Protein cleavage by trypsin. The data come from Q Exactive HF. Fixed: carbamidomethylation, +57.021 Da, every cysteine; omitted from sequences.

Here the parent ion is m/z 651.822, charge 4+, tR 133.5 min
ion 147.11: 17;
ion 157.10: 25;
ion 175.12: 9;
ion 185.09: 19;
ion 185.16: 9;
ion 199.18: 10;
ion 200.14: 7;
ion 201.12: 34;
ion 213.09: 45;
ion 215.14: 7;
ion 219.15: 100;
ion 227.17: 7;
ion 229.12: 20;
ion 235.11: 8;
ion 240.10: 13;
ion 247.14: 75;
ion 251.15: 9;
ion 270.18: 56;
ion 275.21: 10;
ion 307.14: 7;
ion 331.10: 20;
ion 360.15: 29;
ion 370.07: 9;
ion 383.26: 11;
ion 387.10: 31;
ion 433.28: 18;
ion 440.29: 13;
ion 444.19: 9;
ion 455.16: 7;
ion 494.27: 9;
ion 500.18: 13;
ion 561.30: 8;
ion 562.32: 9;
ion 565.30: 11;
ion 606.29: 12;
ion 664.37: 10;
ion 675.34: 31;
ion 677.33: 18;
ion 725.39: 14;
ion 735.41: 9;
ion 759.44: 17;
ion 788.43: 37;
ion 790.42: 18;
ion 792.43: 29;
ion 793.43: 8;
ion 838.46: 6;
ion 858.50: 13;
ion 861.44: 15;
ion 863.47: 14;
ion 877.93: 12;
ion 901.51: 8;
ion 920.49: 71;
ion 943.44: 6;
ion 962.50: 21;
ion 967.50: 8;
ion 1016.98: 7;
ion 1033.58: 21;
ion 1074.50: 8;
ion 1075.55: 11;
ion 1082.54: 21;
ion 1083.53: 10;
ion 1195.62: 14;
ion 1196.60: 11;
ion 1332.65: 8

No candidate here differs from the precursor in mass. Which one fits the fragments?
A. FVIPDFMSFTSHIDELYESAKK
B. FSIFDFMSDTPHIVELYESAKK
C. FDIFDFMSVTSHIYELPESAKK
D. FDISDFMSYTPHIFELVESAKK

Result: A, FVIPDFMSFTSHIDELYESAKK.

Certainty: near certain, 99%
Peaks accounted for: a(2) = 219.15, b(2) = 247.14, int. PDF = 360.15, y(9) = 1082.54, y(4) = 433.28, y(1) = 147.11, y(6) = 725.39, y(10) = 1195.62, y(15)++ = 877.93, y(2) = 275.21, y(5) = 562.32, y(18)++ = 1074.50, y(8) = 967.50, y(17)++ = 1016.98, y(16)++ = 943.44, y(7) = 838.46